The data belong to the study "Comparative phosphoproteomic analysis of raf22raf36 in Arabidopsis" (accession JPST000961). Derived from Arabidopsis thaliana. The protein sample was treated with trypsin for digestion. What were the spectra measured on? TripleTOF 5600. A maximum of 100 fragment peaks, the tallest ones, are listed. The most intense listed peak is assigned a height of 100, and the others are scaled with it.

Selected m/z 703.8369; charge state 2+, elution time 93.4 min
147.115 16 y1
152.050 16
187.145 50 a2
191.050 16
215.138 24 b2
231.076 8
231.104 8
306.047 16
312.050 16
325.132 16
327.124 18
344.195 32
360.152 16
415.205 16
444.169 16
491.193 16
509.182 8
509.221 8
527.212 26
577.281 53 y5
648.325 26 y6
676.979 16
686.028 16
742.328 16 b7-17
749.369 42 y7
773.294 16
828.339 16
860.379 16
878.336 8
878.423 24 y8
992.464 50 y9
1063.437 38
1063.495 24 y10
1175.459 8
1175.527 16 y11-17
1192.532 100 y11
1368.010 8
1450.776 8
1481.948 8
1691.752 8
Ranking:
1) TIEANETATEEAK (0.99)
Elemental formula: C57H95N15O26
Theoretical neutral mass: 1405.6573 Da
Intensity explained: 51%
Bonds covered: 8 of 12
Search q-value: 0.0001
Observed mass: 1405.659 Da